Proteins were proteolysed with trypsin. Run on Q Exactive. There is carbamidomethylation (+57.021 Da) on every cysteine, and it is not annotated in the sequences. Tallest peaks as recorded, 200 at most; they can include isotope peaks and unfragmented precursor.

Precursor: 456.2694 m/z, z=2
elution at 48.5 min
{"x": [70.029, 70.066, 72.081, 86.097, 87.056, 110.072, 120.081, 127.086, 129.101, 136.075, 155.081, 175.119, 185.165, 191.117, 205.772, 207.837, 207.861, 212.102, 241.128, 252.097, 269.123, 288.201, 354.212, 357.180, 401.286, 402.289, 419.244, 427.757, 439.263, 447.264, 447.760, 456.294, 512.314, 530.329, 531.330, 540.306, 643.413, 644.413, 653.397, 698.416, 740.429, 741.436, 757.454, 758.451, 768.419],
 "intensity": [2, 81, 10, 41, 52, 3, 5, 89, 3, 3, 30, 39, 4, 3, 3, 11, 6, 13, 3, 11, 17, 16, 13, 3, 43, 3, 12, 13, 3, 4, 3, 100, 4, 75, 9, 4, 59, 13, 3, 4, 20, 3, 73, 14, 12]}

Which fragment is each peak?
175.119 -> y1 +R; 288.201 -> y2 +L; 401.286 -> y3 +L; 530.329 -> y4 +E; 643.413 -> y5 +L; 757.454 -> y6 +N; 427.757 -> y7^2 +P; 155.081 -> b2 +GP; 269.123 -> b3 +N; 512.314 -> y4-H2O; 740.429 -> y6-NH3; 419.244 -> y7-NH3^2; 252.097 -> b3-NH3; 127.086 -> a2; 241.128 -> a3; 447.264 -> precursor-H2O^2; 212.102 -> int PN; 70.066 -> immonium P; 86.097 -> immonium L/I; 87.056 -> immonium N; 402.289 -> y3 13C; 531.330 -> y4 13C; 644.413 -> y5 13C; 741.436 -> y6-NH3 13C; 758.451 -> y6 13C

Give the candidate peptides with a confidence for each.
GPNLELLR
Conf.: near certain

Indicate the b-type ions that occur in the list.
b2 and b3.

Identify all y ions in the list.
y1, y2, y3, y4, y5, y6 and y7.

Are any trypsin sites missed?
None.

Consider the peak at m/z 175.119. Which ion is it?
What appears at m/z 175.119 is y1, namely the last residue (R), charge 1+.